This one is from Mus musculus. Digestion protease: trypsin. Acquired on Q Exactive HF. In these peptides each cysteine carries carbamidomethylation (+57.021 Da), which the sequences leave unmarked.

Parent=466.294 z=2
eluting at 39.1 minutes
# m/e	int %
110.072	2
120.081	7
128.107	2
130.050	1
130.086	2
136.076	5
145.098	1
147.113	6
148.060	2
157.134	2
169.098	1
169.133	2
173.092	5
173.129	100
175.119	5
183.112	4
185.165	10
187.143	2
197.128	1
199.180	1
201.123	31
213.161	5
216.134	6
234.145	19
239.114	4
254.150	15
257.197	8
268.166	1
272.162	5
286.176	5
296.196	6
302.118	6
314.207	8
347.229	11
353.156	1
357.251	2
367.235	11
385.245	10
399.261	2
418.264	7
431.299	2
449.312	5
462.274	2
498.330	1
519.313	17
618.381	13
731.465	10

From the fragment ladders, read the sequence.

The precursor at m/z 466.294 with charge 2+ has a neutral mass of 930.573 Da.

From a start of water plus a proton (19.018), the y ions read from the C-terminal end:
y1 147.113: +128.095 = K
y2 234.145: +87.032 = S
y3 347.229: +113.084 = L/I
y4 418.264: +71.035 = A
y5 519.313: +101.049 = T
y6 618.381: +99.068 = V
y7 731.465: +113.084 = L/I
Subtract the last y ion from the whole peptide (MH+): 200.12 = a gap, perhaps L/I + S, or T + V

b series, N-terminal residue first, counted from a proton (1.007):
b2 201.123: +200.116 = a gap, perhaps L/I + S, or T + V
b3 314.207: +113.084 = L/I

Partial sequence: [200.116]LVTALSK. Leu and Ile weigh the same, so both are written L.

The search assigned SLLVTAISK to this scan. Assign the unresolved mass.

SL accounts for the 200.116 gap (calc. 200.116).
The peptide's calculated mass is 930.575 Da.

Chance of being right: 99%
Annotation:
mz,ion
130.09,y1-NH3
145.10,internal-TA-CO
147.11,y1
173.09,internal-TA
173.13,a2
183.11,b2-H2O
185.17,internal-LV-CO
201.12,b2
213.16,internal-LV
216.13,y2-H2O
234.15,y2
254.15,internal-VTA-H2O
268.17,internal-TAI-H2O
272.16,internal-VTA
286.18,internal-TAI
296.20,b3-H2O
314.21,b3
347.23,y3
385.25,internal-LVTA
418.26,y4
519.31,y5
618.38,y6
731.47,y7